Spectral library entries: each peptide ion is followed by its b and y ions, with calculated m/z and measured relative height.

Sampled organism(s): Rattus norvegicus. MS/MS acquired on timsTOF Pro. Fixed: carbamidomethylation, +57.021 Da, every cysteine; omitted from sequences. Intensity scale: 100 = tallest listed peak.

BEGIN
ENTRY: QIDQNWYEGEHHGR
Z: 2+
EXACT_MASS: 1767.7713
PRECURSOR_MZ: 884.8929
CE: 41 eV
357.177, 54 [b3]
369.199, 100 [y3]
485.235, 74 [b4]
506.258, 71 [y4]
599.278, 90 [b5]
635.301, 70 [y5]
692.322, 66 [y6]
821.365, 100 [y7]
948.421, 69 [b7]
984.428, 25 [y8]
1170.508, 46 [y9]
1412.609, 52 [y11]
1527.636, 56 [y12]
1537.646, 47 [b12]
END

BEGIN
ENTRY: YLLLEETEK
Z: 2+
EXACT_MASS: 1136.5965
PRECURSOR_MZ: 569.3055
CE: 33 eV
277.155, 27 [b2]
377.203, 19 [y3]
390.239, 30 [b3]
506.246, 14 [y4]
635.288, 40 [y5]
748.372, 20 [y6]
761.408, 100 [b6]
861.456, 31 [y7]
862.456, 17 [b7]
974.540, 13 [y8]
END

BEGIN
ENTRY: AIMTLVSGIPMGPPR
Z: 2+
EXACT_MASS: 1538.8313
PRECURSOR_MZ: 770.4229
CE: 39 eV
316.169, 33 [b3]
417.217, 27 [b4]
426.246, 22 [y4]
530.301, 20 [b5]
557.286, 22 [y5]
629.369, 2 [b6]
654.339, 100 [y6]
716.401, 30 [b7]
767.423, 31 [y7]
824.445, 17 [y8]
886.507, 15 [b9]
911.477, 86 [y9]
1010.545, 45 [y10]
1123.629, 29 [y11]
1224.677, 19 [y12]
1355.717, 18 [y13]
END

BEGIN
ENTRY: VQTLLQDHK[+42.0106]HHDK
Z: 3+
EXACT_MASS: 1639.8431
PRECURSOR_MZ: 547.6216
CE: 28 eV
228.134, 20 [b2]
262.140, 13 [y2]
329.182, 22 [b3]
399.199, 14 [y3]
479.728, 15 [y7^2]
536.258, 15 [y4]
543.757, 17 [y8^2]
600.299, 30 [y9^2]
656.841, 33 [y10^2]
683.409, 8 [b6]
690.363, 18 [b11^2]
706.363, 16 [y5]
707.365, 100 [y11^2]
747.876, 16 [b12^2]
771.395, 40 [y12^2]
843.422, 5 [y6]
958.449, 4 [y7]
1199.592, 13 [y9]
END

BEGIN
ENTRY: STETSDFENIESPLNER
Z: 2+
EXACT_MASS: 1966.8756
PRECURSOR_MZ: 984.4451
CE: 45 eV
304.162, 16 [y2]
418.204, 75 [y3]
419.177, 63 [b4]
506.209, 24 [b5]
621.236, 44 [b6]
628.341, 66 [y5]
715.373, 100 [y6]
768.305, 27 [b7]
844.416, 59 [y7]
897.347, 31 [b8]
957.500, 32 [y8]
1011.390, 56 [b9]
1071.543, 44 [y9]
1124.474, 33 [b10]
1200.585, 18 [y10]
1253.517, 50 [b11]
1340.549, 31 [b12]
1347.654, 30 [y11]
1462.681, 27 [y12]
1549.713, 37 [y13]
END

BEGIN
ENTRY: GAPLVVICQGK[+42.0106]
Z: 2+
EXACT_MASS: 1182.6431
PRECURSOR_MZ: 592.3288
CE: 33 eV
246.145, 40 [y2]
339.203, 63 [b4]
374.203, 23 [y3]
438.271, 46 [b5]
534.234, 65 [y4]
537.340, 100 [b6]
647.318, 41 [y5]
650.424, 25 [b7]
746.387, 36 [y6]
810.454, 39 [b8]
845.455, 25 [y7]
958.539, 28 [y8]
END

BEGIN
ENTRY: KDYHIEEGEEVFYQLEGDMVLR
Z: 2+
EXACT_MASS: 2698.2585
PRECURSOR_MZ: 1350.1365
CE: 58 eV
288.203, 100 [y2]
544.251, 44 [b4]
657.336, 52 [b5]
786.378, 73 [b6]
819.403, 52 [y7]
915.421, 54 [b7]
1101.485, 36 [b9]
1230.527, 41 [b10]
1370.677, 25 [y11]
END

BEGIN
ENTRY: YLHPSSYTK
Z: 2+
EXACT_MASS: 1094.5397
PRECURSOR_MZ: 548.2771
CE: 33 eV
414.214, 61 [b3]
498.256, 4 [y4]
585.288, 22 [y5]
682.341, 100 [y6]
685.330, 27 [b6]
819.400, 94 [y7]
848.394, 23 [b7]
949.441, 19 [b8]
END